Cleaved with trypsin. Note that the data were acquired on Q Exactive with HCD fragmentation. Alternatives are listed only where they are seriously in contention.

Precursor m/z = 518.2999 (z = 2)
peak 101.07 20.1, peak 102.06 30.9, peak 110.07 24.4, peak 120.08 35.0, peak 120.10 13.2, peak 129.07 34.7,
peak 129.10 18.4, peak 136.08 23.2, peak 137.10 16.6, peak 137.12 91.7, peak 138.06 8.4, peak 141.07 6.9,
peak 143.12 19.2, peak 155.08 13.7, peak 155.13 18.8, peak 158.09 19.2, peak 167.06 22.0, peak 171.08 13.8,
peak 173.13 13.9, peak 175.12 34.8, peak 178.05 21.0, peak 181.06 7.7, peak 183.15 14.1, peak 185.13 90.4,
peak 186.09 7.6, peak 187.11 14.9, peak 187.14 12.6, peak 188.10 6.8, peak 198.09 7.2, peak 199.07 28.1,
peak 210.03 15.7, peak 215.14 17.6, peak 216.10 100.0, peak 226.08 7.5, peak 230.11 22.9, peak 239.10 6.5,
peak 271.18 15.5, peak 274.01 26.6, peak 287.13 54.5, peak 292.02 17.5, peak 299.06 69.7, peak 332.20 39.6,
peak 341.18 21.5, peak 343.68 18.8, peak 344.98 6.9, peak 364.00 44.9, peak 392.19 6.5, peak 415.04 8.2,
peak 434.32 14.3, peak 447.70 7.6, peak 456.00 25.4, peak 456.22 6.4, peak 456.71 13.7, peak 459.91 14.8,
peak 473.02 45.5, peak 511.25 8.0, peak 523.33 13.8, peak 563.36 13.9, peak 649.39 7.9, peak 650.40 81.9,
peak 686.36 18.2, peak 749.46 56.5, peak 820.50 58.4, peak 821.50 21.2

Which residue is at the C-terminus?
Arginine, i.e. R.

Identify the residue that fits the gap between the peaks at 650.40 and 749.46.
Gap 99.06: valine (V), residue mass 99.07.

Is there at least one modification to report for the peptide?
Yes - a heavy SILAC label on K8 and a heavy SILAC label on R9.

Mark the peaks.
y1+ at 185.13, y3+ at 434.32, y4+ at 563.36, y5+ at 650.40, y6+ at 749.46, y7+ at 820.50, b2+ at 216.10, b3+ at 287.13, b2-H2O+ at 198.09, b2-NH3+ at 199.07, b5-NH3+ at 456.22, a2+ at 188.10, imm E at 102.06

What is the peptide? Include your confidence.
- TNAVSEIK(+8)R(+10) - firm, 99%

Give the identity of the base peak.
The ion b2+ gives the peak at m/z 216.10; it corresponds to the first 2 residues (TN), charge 1+.

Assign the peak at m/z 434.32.
The peak at m/z 434.32 comes from y3+, that is, the last 3 residues (IKR), charge 1+.